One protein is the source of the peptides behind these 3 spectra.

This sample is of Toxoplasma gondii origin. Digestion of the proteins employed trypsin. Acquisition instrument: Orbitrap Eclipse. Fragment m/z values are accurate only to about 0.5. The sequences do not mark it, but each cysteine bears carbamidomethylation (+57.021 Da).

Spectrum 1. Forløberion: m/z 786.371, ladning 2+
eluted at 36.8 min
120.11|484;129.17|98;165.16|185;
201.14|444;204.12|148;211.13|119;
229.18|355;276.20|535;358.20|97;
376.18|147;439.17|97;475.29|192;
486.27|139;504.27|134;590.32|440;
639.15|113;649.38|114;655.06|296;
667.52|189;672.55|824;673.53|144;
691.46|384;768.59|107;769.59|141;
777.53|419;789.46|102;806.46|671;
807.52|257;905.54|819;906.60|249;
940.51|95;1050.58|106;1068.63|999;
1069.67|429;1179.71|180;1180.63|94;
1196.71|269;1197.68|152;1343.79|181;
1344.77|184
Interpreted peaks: y(2) +GK 204.12 | y(4) +RD 475.29 | y(5) +D 590.32 | y(6) +T 691.46 | y(7) +D 806.46 | y(8) +V 905.54 | y(9) +Y 1068.63 | y(10) +Q 1196.71 | y(11) +F 1343.79 | y(11)++ 672.55 | b(2) +EV 229.18 | b(3) +F 376.18 | b(4) +Q 504.27 | b(5) +Y 667.52 | y(1)-H2O 129.17 | y(7)-NH3 789.46 | y(9)-H2O 1050.58 | y(10)-NH3 1179.71 | b(2)-H2O 211.13 | b(3)-H2O 358.20 | b(4)-H2O 486.27 | b(5)-H2O 649.38 | a(2) 201.14 | p-H2O++ 777.53 | Imm-F 120.11 | y(7) isotope 807.52 | y(8) isotope 906.60 | y(9) isotope 1069.67 | y(10)-NH3 isotope 1180.63 | y(10) isotope 1197.68 | y(11) isotope 1344.77
Possible peptides:
#1 EVFQYVDTDRDGK (prob. 0.99)

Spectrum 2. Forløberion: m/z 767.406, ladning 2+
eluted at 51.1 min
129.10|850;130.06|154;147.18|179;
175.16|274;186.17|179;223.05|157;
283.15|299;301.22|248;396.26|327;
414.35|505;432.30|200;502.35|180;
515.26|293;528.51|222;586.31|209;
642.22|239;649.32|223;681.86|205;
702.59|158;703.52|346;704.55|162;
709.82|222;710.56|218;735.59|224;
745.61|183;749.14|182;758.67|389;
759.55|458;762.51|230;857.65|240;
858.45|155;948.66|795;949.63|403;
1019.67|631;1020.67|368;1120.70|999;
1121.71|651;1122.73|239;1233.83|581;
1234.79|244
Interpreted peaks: y(1) +R 175.16 | y(6) 649.32 | y(7) +L 762.51 | y(9) +GE 948.66 | y(10) +A 1019.67 | y(11) +T 1120.70 | y(12) +L 1233.83 | y(13)++ +K 681.86 | b(3) +DGK 301.22 | b(4) +L 414.35 | b(5) +T 515.26 | b(6) +A 586.31 | y(7)-NH3 745.61 | b(3)-H2O 283.15 | b(4)-H2O 396.26 | a(9) 857.65 | p-H2O++ 758.67 | y(9) isotope 949.63 | y(10) isotope 1020.67 | y(11) isotope 1121.71 | y(12) isotope 1234.79
Possible peptides:
#1 DGKLTAGELQGFAAR (prob. 0.99)

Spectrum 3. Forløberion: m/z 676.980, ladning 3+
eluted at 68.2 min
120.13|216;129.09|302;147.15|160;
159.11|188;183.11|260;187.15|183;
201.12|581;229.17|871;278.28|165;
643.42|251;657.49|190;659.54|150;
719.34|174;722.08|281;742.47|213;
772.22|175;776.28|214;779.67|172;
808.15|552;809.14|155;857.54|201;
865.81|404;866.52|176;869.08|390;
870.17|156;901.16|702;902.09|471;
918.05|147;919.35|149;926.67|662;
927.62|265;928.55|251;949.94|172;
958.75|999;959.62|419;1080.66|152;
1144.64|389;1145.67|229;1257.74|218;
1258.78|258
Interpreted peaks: y(1) +K 147.15 | y(2) +M 278.28 | y(5) +M(ox)AF 643.42 | y(6) +V 742.47 | y(7) +D 857.54 | y(8) +A 928.55 | y(10) +SE 1144.64 | y(11) +L 1257.74 | y(13)++ +GK 722.08 | y(14)++ +D 779.67 | y(15)++ +G 808.15 | y(16)++ +D 865.81 | y(17)++ +A 901.16 | y(18)++ +D 958.75 | b(2) +ID 229.17 | a(2) 201.12 | Imm-F 120.13 | y(10) isotope 1145.67
Possible peptides:
#1 IDADGDGKLSEADVM(ox)AFMK (prob. 0.95)
#2 IDADGDGKLSEADVMAFM(ox)K (prob. 0.05)

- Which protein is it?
  Calmodulin (CAM1, A0A125YXA6).

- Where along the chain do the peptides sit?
  IDADGDGKLSEADVMAFMK (37-55), EVFQYVDTDRDGK (114-126), DGKLTAGELQGFAAR (124-138).

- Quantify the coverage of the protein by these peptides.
  25% of the protein: 44 of 179 residues.